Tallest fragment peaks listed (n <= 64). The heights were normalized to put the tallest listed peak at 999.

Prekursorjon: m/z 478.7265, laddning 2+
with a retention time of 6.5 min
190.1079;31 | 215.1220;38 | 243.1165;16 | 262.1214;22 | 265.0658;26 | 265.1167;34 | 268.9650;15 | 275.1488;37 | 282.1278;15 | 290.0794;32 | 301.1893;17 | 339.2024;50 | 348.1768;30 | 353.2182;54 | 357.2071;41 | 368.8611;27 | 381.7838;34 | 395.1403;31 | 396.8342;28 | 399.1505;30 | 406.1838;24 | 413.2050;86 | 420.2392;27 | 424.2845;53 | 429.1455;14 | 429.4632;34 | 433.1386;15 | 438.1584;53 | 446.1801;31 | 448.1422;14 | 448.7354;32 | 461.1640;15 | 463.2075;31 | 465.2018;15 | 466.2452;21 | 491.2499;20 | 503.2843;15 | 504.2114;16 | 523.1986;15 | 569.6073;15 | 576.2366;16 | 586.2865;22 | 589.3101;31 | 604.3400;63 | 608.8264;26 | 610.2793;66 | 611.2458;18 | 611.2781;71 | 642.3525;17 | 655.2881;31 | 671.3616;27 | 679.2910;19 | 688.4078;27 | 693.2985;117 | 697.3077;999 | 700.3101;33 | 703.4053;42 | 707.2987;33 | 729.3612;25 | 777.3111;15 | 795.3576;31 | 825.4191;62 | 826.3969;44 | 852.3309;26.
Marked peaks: 243.1165 (b2-NH3); 395.1403 (internal SFC[+57.0215]); 413.2050 (y6^2); 446.1801 (y3-NH3); 463.2075 (y3); 523.1986 (internal SFC[+57.0215]Q); 610.2793 (y4); 679.2910 (y5-H2O); 697.3077 (y5)
Leading candidate: MKSFC[+57.0215]QR (secure)
Chemical formula: C39H65N13O11S2; Calculated monoisotopic mass: 955.4368 Da; Error: +1.7 ppm; Explained intensity: 43%; Order not shown by the fragments: C5-R7

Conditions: Sample species: Ovis aries. Digestion of the proteins employed trypsin. The spectra were recorded on timsTOF Pro.